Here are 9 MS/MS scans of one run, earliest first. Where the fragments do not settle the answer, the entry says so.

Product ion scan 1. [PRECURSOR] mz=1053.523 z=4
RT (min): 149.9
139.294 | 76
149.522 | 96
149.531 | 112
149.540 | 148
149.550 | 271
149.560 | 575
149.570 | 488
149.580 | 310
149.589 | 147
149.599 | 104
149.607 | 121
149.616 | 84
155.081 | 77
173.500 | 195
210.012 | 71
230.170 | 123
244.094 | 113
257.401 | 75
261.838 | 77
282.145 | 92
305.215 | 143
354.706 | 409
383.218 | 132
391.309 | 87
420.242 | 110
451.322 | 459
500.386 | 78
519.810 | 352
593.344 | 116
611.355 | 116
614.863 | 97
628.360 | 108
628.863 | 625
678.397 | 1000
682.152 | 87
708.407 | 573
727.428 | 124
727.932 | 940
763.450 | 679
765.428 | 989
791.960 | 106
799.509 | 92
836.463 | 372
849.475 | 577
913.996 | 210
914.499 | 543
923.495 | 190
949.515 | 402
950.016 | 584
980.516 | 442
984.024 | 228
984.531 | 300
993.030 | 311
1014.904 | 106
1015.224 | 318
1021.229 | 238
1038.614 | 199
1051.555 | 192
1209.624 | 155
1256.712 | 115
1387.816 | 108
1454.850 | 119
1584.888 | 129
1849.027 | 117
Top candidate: [TMTpro]-DK[TMTpro]ADFAVVAGDEASPTTGGSSGENEGTAGSAGPC[Carbamidomethyl]K[TMTpro] isolated at M+1, probability 90% / [TMTpro]-DK[TMTpro]ADFAVVAGDEASPTTGGSSGEN[Deamidated]EGTAGSAGPC[Carbamidomethyl]K[TMTpro], probability 5%
Explained intensity: 71%
Marked peaks, assuming the first:
451.322  y1 +K[TMTpro]
611.355  y2 +C[Carbamidomethyl]
708.407  y3 +P
354.706  y3^2
765.428  y4 +G
383.218  y4^2
836.463  y5 +A
923.495  y6 +S
980.516  y7 +G
1051.555  y8 +A
1209.624  y10 +GT
420.242  b1 +[TMTpro]-D
1038.614  b4 +K[TMTpro]AD
519.810  b4^2
593.344  b5^2 +F
1256.712  b6 +A
628.863  b6^2
678.397  b7^2 +V
1454.850  b8 +V
727.932  b8^2
763.450  b9^2 +A
791.960  b10^2 +G
849.475  b11^2 +D
913.996  b12^2 +E
949.515  b13^2 +A
993.030  b14^2 +S
984.024  b14-H2O^2
155.081  internal-GP
244.094  internal-EN
305.215  tag ion
914.499  b12^2 13C
950.016  b13^2 13C
984.531  b14-H2O^2 13C

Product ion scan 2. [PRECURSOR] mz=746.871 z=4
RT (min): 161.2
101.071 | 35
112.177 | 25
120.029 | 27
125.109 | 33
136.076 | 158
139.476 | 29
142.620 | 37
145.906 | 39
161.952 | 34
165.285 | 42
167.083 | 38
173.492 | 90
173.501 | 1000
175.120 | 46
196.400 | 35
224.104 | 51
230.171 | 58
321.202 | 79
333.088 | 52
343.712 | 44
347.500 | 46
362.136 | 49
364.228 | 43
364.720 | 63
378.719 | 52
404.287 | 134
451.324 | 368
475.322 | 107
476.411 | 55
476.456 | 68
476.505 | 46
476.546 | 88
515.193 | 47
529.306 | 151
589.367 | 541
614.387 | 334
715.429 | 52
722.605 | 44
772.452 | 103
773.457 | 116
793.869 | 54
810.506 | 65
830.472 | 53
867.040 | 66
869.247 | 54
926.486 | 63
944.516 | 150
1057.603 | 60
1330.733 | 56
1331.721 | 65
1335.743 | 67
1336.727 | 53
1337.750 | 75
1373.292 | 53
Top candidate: [TMTpro]-VANPSGNLTDTYVQDC[Carbamidomethyl]GDGTYK[TMTpro] isolated at M+1, probability 98%
Explained intensity: 43%
Marked peaks:
451.324  y1 +K[TMTpro]
614.387  y2 +Y
715.429  y3 +T
772.452  y4 +G
404.287  b1 +[TMTpro]-V
475.322  b2 +A
589.367  b3 +N
773.457  b5 +PS
830.472  b6 +G
944.516  b7 +N
1057.603  b8 +L
926.486  y6-H2O
333.088  internal-DC[Carbamidomethyl]G
101.071  imm(Q)
136.076  imm(Y)

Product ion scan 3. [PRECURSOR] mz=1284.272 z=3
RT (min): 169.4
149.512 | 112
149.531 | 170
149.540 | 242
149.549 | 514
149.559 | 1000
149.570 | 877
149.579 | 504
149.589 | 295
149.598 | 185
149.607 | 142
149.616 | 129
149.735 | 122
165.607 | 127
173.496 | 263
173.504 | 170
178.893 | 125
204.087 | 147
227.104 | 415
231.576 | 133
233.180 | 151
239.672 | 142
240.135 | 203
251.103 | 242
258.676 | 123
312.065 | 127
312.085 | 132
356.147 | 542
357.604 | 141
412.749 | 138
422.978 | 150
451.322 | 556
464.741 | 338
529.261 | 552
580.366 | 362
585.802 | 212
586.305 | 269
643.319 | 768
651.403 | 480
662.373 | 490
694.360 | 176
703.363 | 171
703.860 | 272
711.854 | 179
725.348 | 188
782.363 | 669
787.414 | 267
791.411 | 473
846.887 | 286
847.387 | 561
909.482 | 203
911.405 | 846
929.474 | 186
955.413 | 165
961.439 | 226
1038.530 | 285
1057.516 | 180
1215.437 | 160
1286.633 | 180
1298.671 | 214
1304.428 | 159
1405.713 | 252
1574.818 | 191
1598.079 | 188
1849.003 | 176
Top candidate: [TMTpro]-ELDEHELDYDEEVPEEPAPAAQEEEAEK[TMTpro] isolated at M+2, probability 99%
Explained intensity: 53%
Marked peaks:
451.322  y1 +K[TMTpro]
580.366  y2 +E
651.403  y3 +A
909.482  y5 +EE
1038.530  y6 +E
1405.713  y10
703.363  y10^2
787.414  y12^2 +PA
662.373  b3 +[TMTpro]-ELD
791.411  b4 +E
464.741  b5^2 +H
1057.516  b6 +E
529.261  b6^2
585.802  b7^2 +L
643.319  b8^2 +D
782.363  b10^2 +YD
846.887  b11^2 +E
911.405  b12^2 +E
694.360  y10-H2O^2
227.104  internal-PE
240.135  internal-APA
356.147  internal-PEE
586.305  b7^2 13C
703.860  y10^2 13C
847.387  b11^2 13C

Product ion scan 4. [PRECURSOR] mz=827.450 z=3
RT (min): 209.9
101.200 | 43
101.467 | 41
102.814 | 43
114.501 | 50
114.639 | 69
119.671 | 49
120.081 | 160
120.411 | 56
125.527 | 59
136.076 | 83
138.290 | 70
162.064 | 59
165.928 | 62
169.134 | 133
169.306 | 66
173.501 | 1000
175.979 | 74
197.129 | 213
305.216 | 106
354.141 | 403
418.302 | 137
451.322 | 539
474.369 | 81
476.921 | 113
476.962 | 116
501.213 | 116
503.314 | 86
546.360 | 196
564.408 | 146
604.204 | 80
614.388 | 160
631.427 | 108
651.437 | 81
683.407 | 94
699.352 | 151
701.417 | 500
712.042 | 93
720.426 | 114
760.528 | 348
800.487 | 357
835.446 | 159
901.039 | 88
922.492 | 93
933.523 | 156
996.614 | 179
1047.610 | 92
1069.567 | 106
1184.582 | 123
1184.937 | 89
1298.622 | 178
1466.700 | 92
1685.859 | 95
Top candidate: [TMTpro]-IQSSN[Deamidated]SFDNVSPVVSYK[TMTpro], probability 90%
Explained intensity: 47%
Marked peaks:
451.322  y1 +K[TMTpro]
614.388  y2 +Y
701.417  y3 +S
800.487  y4 +V
996.614  y6 +PV
418.302  b1 +[TMTpro]-I
546.360  b2 +Q
720.426  b4 +SS
835.446  b5 +N[Deamidated]
922.492  b6 +S
1069.567  b7 +F
1184.582  b8 +D
1298.622  b9 +N
683.407  y3-H2O
1466.700  b11-H2O
169.134  internal-PV-CO
197.129  internal-PV
120.081  imm(F)
136.076  imm(Y)
305.216  tag ion

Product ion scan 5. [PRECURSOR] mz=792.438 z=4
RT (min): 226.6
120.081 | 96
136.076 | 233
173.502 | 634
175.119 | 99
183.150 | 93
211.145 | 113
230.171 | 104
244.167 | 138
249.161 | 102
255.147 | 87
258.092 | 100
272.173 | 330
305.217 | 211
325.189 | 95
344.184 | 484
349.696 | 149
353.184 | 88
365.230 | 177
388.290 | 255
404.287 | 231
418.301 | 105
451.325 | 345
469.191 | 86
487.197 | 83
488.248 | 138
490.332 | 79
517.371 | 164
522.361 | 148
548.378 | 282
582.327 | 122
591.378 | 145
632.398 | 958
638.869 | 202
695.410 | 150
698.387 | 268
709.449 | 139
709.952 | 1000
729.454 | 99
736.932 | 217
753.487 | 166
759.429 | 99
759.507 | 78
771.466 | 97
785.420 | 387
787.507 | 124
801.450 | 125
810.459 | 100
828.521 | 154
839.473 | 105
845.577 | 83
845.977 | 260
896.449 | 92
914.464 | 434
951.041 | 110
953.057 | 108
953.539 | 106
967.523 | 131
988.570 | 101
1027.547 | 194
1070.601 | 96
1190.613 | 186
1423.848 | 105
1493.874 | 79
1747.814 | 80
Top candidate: [TMTpro]-VIDPVTGK[TMTpro]PC[Carbamidomethyl]AGTAYLESPLSEPR isolated at M+1, probability 99%
Explained intensity: 52%
Marked peaks:
175.119  y1 +R
272.173  y2 +P
488.248  y4 +SE
698.387  y6 +PL
349.696  y6^2
785.420  y7 +S
914.464  y8 +E
1027.547  y9 +L
1190.613  y10 +Y
404.287  b1 +[TMTpro]-V
517.371  b2 +I
632.398  b3 +D
729.454  b4 +P
828.521  b5 +V
709.952  b8^2 +TGK[TMTpro]
953.057  b13^2
988.570  b14^2 +A
255.147  y2-NH3
896.449  y8-H2O
183.150  internal-PL-CO
211.145  internal-PL
258.092  internal-PC[Carbamidomethyl]
487.197  internal-PC[Carbamidomethyl]AGT
490.332  internal-GK[TMTpro]
591.378  internal-TGK[TMTpro]
787.507  internal-PVTGK[TMTpro]
136.076  imm(Y)
305.217  tag ion

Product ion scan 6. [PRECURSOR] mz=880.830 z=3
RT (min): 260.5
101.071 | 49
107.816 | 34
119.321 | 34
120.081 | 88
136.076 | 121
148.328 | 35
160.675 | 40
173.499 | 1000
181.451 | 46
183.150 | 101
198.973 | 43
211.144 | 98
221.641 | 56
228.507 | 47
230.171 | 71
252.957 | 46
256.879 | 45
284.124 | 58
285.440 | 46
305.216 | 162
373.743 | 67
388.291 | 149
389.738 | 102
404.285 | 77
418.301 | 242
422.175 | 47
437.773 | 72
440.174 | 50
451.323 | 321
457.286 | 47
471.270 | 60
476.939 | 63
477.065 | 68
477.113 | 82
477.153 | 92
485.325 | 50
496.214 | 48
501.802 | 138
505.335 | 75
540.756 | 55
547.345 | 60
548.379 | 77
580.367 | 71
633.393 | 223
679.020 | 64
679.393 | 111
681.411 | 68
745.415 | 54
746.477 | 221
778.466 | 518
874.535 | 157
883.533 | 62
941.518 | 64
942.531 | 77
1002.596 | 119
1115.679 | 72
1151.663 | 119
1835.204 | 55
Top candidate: [TMTpro]-ISQIQQLNQMPLYPTEK[TMTpro] isolated at M+1, probability 98%
Explained intensity: 46%
Marked peaks:
451.323  y1 +K[TMTpro]
580.367  y2 +E
681.411  y3 +T
778.466  y4 +P
389.738  y4^2
471.270  y5^2 +Y
1151.663  y7 +PL
418.301  b1 +[TMTpro]-I
505.335  b2 +S
633.393  b3 +Q
746.477  b4 +I
874.535  b5 +Q
1002.596  b6 +Q
1115.679  b7 +L
183.150  internal-PL-CO
211.144  internal-PL
101.071  imm(Q)
136.076  imm(Y)
305.216  tag ion

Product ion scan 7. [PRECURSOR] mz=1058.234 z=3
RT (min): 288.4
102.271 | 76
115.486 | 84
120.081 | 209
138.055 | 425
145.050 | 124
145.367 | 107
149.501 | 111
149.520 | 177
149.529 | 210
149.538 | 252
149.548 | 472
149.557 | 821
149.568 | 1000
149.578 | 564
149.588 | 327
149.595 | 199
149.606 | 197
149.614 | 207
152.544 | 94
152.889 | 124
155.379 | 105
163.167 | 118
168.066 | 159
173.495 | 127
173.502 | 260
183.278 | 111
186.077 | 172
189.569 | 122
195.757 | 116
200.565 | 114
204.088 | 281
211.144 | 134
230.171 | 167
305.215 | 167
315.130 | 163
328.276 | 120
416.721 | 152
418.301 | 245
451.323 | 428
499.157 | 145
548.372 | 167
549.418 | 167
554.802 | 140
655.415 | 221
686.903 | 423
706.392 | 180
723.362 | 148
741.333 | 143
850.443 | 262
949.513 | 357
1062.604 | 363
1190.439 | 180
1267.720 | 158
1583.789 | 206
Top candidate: [TMTpro]-C[Carbamidomethyl]LQSGVLFQDEAFPPVSHSLGFK[TMTpro] isolated at M+1, probability 85%
Explained intensity: 21%
Marked peaks:
451.323  y1 +K[TMTpro]
655.415  y3 +GF
686.903  y10^2
706.392  b3 +[TMTpro]-C[Carbamidomethyl]LQ
850.443  b5 +SG
949.513  b6 +V
1062.604  b7 +L
120.081  imm(F)
305.215  tag ion

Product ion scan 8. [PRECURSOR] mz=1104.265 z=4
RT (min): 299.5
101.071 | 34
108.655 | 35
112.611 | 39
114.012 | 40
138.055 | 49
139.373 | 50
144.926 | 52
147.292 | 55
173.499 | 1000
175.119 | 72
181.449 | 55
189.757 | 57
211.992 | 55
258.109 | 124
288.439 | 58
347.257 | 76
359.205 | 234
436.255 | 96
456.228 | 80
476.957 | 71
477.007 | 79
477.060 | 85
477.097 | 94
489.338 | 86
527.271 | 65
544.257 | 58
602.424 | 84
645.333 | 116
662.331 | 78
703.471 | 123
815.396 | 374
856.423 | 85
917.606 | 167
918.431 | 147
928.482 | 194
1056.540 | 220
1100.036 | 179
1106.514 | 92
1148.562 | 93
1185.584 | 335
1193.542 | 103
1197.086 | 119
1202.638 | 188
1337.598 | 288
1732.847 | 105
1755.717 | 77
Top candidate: [TMTpro]-MYTDIQEPM[Oxidation]LN[Deamidated]AAQEQFGGNPFATVGSSSTSGEGTQPSR isolated at M+2, probability 30% / [TMTpro]-MYTDIQEPM[Oxidation]LNAAQEQFGGN[Deamidated]PFATVGSSSTSGEGTQPSR isolated at M+2, probability 25% / [TMTpro]-MYTDIQEPM[Oxidation]LNAAQEQFGGNPFATVGSSSTSGEGTQPSR isolated at M+3, probability 15% / [TMTpro]-MYTDIQEPM[Oxidation]LNAAQ[Deamidated]EQFGGNPFATVGSSSTSGEGTQPSR isolated at M+2, probability 5%
Marked peaks, assuming the first:
175.119  y1 +R
359.205  y3 +PS
645.333  y6 +GTQ
918.431  y9 +SGE
1106.514  y11 +ST
1193.542  y12 +S
1337.598  y14 +GS
436.255  b1 +[TMTpro]-M
815.396  b4 +YTD
928.482  b5 +I
1056.540  b6 +Q
1185.584  b7 +E
258.109  internal-N[Deamidated]AA
101.071  imm(Q)

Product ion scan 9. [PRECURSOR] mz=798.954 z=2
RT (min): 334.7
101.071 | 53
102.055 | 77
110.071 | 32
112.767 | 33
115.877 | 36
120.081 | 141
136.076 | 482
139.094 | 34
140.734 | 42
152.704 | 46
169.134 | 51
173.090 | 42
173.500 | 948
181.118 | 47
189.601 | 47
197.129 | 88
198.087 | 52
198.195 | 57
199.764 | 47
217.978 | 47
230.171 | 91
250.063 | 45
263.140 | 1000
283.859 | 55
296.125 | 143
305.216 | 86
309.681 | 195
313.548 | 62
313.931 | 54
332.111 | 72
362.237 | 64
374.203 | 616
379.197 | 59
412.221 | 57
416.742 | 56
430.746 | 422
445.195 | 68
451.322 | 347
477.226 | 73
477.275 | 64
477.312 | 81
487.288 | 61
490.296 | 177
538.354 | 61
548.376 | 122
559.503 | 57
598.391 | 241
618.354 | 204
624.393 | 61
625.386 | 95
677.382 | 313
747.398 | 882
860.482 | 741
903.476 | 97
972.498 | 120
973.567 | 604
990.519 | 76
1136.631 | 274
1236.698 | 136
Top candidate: [TMTpro]-GQQELLYVVPF, probability 99%
Explained intensity: 47%; Peptide ends: one end was not made by the enzyme
Marked peaks:
263.140  y2 +PF
362.237  b1 +[TMTpro]-G
490.296  b2 +Q
618.354  b3 +Q
747.398  b4 +E
860.482  b5 +L
973.567  b6 +L
1136.631  b7 +Y
169.134  internal-VP-CO
197.129  internal-VP
101.071  imm(Q)
102.055  imm(E)
120.081  imm(F)
136.076  imm(Y)
305.216  tag ion

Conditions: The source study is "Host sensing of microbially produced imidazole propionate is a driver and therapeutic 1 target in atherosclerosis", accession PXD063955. The biological source of the sample is Mus musculus. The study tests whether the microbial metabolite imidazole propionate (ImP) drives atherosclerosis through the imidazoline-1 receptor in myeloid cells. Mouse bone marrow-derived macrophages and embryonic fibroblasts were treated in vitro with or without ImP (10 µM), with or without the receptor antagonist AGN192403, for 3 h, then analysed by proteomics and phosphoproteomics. Cells lysed in 2% SDS/TCEP buffer with protease and phosphatase inhibitors, boiled, clarified; protein digested and analysed by LC-MS/MS on an Orbitrap Fusion, likely isobaric-labelled multiplexes with peptide fractions. Digestion was done with trypsin. The peptide ions were fragmented by HCD; the mass spectrometer was Orbitrap Fusion.